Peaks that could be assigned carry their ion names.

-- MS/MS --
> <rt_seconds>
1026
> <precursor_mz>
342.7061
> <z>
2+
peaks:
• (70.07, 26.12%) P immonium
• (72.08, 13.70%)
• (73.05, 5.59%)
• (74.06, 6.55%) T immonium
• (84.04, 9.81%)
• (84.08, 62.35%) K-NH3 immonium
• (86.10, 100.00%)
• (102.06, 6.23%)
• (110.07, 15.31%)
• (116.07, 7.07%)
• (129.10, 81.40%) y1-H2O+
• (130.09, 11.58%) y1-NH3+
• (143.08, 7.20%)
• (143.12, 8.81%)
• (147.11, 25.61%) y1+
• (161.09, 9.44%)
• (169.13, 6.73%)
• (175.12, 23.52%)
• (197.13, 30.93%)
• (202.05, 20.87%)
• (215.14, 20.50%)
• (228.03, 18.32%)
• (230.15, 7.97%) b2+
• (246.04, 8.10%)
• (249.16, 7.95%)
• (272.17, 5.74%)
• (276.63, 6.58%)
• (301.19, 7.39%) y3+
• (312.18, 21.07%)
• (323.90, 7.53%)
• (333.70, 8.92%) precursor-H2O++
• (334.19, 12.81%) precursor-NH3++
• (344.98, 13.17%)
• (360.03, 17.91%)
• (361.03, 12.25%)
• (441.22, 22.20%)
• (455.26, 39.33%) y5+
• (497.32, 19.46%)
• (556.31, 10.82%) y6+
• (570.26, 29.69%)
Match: KTPGPGK
Probability: 95%
Could also be: none close
PTMs: none
Calculated monoisotopic mass: 683.3966 Da
Precursor mass error: +1.5 ppm
Intensity explained: 39%
Cleavages seen: 4 of 6
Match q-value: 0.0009
Species: Homo sapiens
Measured neutral mass: 683.398 Da

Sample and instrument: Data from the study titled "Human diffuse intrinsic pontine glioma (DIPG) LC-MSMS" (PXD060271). The sample analysed here came from Homo sapiens. Recorded for this sample: material: cells; extract: anti-Flag immunoprecipitation. The proteins had been digested by trypsin. Which instrument and fragmentation? Q Exactive HF and HCD.